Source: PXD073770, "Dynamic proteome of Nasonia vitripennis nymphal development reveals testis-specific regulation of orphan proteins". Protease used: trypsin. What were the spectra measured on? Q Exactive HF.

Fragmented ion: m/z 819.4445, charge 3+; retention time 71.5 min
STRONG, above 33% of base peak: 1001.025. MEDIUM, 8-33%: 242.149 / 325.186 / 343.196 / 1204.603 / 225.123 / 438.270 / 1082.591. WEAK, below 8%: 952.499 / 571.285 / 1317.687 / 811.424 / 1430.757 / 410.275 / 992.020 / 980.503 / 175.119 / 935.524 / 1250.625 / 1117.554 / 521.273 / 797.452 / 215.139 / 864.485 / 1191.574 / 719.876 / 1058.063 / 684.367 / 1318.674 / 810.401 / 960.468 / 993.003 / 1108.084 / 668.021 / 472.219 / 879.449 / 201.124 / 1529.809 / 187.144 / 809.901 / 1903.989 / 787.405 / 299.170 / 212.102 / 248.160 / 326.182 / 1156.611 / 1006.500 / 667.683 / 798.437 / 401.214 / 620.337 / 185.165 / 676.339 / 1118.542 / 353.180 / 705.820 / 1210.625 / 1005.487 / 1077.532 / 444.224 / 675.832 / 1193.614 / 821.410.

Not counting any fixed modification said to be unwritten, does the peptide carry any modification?
Yes - carbamidomethylation on C19.

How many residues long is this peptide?
The peptide has 22 residues.

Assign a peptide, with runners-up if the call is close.
LQTLPPNYVIISHTASTVC[+57.0215]LTK
Certainty: firm
Other candidates: none

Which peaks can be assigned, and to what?
- 187.144: TL-CO internal
- 201.124: IS internal
- 212.102: PN internal
- 215.139: TL internal
- 225.123: b2-NH3
- 242.149: b2
- 248.160: y2
- 325.186: b3-H2O
- 343.196: b3
- 438.270: b4-H2O
- 472.219: PPNY internal
- 521.273: y4
- 571.285: PPNYV internal
- 620.337: y5
- 684.367: PPNYVI internal
- 879.449: y8
- 952.499: y17^2
- 980.503: y9
- 992.020: y18-H2O^2
- 1001.025: y18^2
- 1108.084: y20^2
- 1117.554: y10
- 1204.603: y11
- 1317.687: y12
- 1430.757: y13
- 1529.809: y14
- 1903.989: y17

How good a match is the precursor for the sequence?
From the calculated m/z, 819.4454, an error of -1.1 ppm follows.

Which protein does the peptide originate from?
Peptidoglycan-recognition protein (100117452, A0A7M6UDC7), residues 51 to 72.

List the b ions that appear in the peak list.
b2 and b3.

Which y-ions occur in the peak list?
y2, y4, y5, y8, y9, y10, y11, y12, y13, y14, y17, y18 and y20.